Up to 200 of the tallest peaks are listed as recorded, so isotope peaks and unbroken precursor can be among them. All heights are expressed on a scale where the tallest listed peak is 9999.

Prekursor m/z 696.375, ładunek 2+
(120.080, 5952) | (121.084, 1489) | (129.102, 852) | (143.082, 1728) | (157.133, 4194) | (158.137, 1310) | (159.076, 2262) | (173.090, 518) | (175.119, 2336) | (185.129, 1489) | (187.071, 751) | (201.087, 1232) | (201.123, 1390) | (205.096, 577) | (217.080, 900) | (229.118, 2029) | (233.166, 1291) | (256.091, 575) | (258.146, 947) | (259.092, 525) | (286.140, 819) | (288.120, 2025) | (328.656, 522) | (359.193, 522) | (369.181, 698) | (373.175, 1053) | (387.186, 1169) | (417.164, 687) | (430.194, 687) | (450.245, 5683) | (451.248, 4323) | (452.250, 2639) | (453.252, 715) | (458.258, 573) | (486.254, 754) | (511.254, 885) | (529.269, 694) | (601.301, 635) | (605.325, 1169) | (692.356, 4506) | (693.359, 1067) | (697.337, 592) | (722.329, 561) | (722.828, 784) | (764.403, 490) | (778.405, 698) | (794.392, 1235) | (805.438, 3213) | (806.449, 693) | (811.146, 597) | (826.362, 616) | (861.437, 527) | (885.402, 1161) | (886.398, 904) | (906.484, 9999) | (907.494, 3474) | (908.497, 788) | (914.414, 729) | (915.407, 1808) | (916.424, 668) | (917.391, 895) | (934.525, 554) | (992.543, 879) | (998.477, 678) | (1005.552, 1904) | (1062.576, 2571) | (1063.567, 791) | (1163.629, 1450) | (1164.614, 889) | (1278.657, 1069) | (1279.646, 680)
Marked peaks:
- y1 +R, 175.119
- y5, 605.325
- y6 +S, 692.356
- y7 +L, 805.438
- y8 +T, 906.484
- y9 +V, 1005.552
- y10 +G, 1062.576
- y11 +T, 1163.629
- y12 +D, 1278.657
- b2 +ID, 229.118
- b4 +TG, 387.186
- b5 +V, 486.254
- a2, 201.123
- a4, 359.193
- a5, 458.258
- int. TGV, 258.146
- y6 13C, 693.359
- y8 13C, 907.494
- y8 13C2, 908.497
ID: IDTGVTLSSEITR [confident, 99%]
Modifications: none; Theoretical neutral mass: 1390.7304 Da; Explained intensity: 39%; Bond coverage: 9 of 12; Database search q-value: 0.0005; Species: Legionella pneumophila; Order not fixed by the main ion series: S9-T12

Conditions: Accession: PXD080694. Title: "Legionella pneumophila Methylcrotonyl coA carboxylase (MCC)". The study covers Legionella pneumophila subsp. pneumophila and Legionella pneumophila subsp. pneumophila str. Philadelphia 1. Recorded for this sample: strain: Philadelphia 1 (ATCC 33152); extract: StrepXT affinity purification, SDS-PAGE gel band. Digestion: trypsin. Tandem mass spectra were obtained on Orbitrap Exploris 240.